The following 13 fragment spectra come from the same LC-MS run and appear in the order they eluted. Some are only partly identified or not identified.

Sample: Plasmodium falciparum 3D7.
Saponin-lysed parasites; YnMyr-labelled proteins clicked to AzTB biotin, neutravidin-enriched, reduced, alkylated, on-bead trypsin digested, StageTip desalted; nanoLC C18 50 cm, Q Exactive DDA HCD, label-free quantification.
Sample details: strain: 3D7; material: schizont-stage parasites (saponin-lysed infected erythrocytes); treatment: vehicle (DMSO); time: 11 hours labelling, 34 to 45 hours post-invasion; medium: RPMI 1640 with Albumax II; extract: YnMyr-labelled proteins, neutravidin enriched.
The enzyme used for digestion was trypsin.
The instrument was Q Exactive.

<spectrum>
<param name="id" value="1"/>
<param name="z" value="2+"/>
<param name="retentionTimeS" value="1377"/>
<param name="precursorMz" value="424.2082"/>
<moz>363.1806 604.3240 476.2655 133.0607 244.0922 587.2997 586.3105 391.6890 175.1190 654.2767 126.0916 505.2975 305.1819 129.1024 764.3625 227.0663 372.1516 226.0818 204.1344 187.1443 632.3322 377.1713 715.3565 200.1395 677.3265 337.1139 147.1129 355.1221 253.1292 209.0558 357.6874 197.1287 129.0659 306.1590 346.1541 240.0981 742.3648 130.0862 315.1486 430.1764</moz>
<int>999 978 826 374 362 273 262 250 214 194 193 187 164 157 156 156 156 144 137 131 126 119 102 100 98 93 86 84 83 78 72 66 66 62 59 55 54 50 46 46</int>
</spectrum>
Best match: DQQIGMR (confidence 95%)
Monoisotopic mass: 846.4018 Da
Mass error: +0.1 ppm
Intensity explained: 56%
Measured neutral mass: 846.402 Da
Fragment annotation:
  175.1190 y1
  226.0818 b2-H2O
  227.0663 b2-NH3
  244.0922 b2
  306.1590 y2
  346.1541 y3-NH3
  355.1221 b3-NH3
  363.1806 y3
  372.1516 b3
  476.2655 y4
  587.2997 y5-NH3
  604.3240 y5
  715.3565 y6-NH3

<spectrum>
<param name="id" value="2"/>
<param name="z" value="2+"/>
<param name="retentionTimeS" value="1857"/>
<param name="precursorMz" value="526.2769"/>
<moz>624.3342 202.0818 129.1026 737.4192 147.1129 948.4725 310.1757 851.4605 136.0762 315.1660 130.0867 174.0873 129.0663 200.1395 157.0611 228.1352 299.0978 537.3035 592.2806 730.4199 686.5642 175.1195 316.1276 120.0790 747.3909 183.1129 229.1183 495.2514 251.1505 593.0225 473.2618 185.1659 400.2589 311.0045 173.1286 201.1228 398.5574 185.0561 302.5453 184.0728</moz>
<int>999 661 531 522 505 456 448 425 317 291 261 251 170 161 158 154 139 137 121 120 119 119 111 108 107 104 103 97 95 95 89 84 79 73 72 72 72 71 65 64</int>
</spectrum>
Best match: no confident match
Measured neutral mass: 1050.539 Da

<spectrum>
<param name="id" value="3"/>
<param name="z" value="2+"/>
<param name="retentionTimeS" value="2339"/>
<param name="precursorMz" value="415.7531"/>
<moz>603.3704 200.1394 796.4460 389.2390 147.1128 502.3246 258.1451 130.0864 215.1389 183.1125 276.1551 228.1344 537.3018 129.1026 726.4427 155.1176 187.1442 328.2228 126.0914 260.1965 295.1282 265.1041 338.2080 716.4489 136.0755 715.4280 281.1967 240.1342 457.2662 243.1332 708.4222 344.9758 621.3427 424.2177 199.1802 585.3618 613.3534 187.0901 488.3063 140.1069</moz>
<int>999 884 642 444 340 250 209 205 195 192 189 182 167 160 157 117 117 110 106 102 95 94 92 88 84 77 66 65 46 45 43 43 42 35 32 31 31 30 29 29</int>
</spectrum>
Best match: NLTILEK (confidence 95%)
Monoisotopic mass: 829.4909 Da
Mass error: +0.9 ppm
Intensity explained: 65%
Measured neutral mass: 829.492 Da
Fragment annotation:
  129.1026 y1-H2O
  130.0864 y1-NH3
  147.1128 y1
  187.1442 int(LT-CO)
  200.1394 a2
  215.1389 int(LT)
  228.1344 b2
  243.1332 int(LE)
  258.1451 y2-H2O
  276.1551 y2
  328.2228 int(LTI)
  389.2390 y3
  457.2662 int(TILE)
  502.3246 y4
  585.3618 y5-H2O
  603.3704 y5
  716.4489 y6

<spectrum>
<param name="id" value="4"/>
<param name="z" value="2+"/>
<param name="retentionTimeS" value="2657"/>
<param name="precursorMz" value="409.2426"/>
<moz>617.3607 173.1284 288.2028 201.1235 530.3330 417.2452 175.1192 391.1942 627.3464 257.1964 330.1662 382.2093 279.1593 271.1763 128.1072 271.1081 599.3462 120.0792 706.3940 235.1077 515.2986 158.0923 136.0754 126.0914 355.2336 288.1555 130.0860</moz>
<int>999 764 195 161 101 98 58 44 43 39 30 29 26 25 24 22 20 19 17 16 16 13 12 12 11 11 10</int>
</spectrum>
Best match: SLSIELR (confidence 85%)
Monoisotopic mass: 816.4705 Da
Mass error: +0.2 ppm
Intensity explained: 88%
Measured neutral mass: 816.471 Da
Fragment annotation:
  158.0923 y1-NH3
  173.1284 a2
  175.1192 y1
  201.1235 b2
  271.1763 y2-NH3
  288.1555 b3
  288.2028 y2
  330.1662 int(SIE)
  417.2452 y3
  530.3330 y4
  599.3462 y5-H2O
  617.3607 y5

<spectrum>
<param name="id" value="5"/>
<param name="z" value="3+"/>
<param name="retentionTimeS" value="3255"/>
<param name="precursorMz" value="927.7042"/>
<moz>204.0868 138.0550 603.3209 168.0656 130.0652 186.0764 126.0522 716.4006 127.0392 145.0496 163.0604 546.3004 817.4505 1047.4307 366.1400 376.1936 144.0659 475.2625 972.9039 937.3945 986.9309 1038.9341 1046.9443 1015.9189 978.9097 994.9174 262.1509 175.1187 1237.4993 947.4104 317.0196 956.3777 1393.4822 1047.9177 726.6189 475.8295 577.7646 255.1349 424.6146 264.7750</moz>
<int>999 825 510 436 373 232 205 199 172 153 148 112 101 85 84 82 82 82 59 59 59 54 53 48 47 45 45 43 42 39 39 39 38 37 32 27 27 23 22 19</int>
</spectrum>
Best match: unknown
Measured neutral mass: 2780.091 Da

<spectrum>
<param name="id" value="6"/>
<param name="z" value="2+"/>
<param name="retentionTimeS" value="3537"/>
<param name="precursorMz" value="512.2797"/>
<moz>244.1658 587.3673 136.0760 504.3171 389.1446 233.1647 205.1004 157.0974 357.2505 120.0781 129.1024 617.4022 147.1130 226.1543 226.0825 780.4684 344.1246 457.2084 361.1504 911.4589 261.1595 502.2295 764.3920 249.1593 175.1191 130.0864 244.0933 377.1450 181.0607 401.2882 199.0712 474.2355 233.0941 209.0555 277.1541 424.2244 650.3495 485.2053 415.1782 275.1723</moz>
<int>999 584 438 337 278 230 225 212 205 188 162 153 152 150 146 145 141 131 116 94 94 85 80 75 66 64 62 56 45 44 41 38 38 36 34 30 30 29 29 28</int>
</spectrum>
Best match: ENYLFLPK (confidence 99%)
Monoisotopic mass: 1022.5437 Da
Mass error: +1.1 ppm
Intensity explained: 63%
Measured neutral mass: 1022.545 Da
Fragment annotation:
  129.1024 y1-H2O
  130.0864 y1-NH3
  136.0760 Y immonium
  147.1130 y1
  226.0825 b2-H2O
  226.1543 y2-H2O
  233.1647 int(LF-CO)
  244.0933 b2
  244.1658 y2
  249.1593 int(YL-CO)
  261.1595 int(LF)
  277.1541 int(YL)
  357.2505 y3
  389.1446 b3-H2O
  424.2244 int(YLF)
  502.2295 b4-H2O
  504.3171 y4
  617.4022 y5
  780.4684 y6

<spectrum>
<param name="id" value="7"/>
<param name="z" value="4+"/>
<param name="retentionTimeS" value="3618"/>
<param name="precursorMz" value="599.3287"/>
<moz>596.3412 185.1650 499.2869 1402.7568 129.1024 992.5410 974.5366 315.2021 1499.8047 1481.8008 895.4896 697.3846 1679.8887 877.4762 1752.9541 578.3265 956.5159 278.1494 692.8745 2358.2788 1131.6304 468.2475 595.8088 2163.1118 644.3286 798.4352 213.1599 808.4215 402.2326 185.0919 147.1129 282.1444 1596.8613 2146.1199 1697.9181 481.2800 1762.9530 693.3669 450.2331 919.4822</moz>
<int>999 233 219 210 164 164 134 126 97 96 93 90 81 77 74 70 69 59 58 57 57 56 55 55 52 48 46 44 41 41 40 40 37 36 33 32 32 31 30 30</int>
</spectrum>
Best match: no peptide assigned
Measured neutral mass: 2393.286 Da

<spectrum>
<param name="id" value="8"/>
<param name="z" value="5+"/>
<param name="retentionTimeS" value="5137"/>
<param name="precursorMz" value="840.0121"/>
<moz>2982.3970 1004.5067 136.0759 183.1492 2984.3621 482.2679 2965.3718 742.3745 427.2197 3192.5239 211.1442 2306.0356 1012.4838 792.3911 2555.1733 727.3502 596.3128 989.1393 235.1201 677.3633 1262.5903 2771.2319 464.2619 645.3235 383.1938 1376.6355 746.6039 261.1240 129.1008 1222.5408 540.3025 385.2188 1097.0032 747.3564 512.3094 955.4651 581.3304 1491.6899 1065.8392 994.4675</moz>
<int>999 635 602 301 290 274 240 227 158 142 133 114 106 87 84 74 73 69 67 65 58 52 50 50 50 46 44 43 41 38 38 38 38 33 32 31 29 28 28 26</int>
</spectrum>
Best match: unknown
Measured neutral mass: 4195.024 Da

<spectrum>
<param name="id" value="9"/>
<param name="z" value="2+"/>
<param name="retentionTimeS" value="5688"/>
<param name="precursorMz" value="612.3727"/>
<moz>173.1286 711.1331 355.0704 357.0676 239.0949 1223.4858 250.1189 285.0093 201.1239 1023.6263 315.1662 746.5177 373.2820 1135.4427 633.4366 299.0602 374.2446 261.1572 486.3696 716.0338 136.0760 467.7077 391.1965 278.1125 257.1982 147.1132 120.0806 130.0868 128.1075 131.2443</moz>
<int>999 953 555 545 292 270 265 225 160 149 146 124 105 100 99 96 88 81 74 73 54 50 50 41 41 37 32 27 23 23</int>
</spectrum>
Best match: SINYIFLLLK (confidence 99%)
Monoisotopic mass: 1222.7325 Da
Mass error: -1.4 ppm
Intensity explained: 37%
Measured neutral mass: 1222.731 Da
Fragment annotation:
  120.0806 F immonium
  130.0868 y1-NH3
  136.0760 Y immonium
  147.1132 y1
  173.1286 a2
  201.1239 b2
  315.1662 b3
  373.2820 y3
  374.2446 int(IFL)
  391.1965 int(INY)
  486.3696 y4
  633.4366 y5
  746.5177 y6
  1023.6263 y8

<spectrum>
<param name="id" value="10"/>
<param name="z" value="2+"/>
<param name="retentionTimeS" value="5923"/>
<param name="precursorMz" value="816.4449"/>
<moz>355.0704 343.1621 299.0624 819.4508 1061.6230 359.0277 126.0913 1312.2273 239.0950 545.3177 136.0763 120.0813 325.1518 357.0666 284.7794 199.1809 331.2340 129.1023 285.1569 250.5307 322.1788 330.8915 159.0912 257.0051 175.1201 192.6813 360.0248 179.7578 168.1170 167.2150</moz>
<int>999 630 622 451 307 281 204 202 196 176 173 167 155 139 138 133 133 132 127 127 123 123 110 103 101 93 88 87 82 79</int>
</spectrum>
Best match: unknown
Measured neutral mass: 1630.875 Da

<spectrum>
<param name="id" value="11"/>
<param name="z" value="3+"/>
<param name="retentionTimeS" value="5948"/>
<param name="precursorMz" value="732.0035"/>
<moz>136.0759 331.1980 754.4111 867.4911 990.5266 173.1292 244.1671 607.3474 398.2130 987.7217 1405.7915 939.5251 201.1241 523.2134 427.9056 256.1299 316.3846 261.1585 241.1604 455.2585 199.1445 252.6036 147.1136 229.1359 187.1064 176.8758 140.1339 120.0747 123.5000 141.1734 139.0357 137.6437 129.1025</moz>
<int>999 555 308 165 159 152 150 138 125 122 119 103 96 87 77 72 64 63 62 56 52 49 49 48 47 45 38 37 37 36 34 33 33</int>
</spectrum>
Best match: YNDDSTSFYYAIFYLSPK (confidence 90%)
Monoisotopic mass: 2192.9943 Da
Mass error: -2.5 ppm
Intensity explained: 64%
Measured neutral mass: 2192.989 Da
Fragment annotation:
  129.1025 y1-H2O
  136.0759 Y immonium
  147.1136 y1
  173.1292 int(LS-CO)
  201.1241 int(LS)
  244.1671 y2
  261.1585 int(IF)
  331.1980 y3
  607.3474 y5
  754.4111 y6
  867.4911 y7

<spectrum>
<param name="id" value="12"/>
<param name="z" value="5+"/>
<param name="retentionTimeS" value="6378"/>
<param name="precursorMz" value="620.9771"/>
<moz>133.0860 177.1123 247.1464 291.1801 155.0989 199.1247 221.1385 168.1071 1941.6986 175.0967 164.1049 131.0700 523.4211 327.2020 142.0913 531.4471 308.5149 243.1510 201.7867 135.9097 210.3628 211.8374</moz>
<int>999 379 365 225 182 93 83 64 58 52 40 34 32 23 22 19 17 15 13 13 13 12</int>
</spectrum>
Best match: unknown
Measured neutral mass: 3099.849 Da

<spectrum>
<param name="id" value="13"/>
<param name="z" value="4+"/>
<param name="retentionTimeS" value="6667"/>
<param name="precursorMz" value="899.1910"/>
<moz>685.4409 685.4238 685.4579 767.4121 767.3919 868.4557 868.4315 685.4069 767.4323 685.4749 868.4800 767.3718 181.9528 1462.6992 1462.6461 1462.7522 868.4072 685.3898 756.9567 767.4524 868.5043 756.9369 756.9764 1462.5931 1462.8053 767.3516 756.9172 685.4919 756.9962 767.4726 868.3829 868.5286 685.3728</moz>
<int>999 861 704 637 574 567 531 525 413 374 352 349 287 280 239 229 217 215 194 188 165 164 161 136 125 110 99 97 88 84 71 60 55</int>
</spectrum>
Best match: unassigned
Measured neutral mass: 3592.735 Da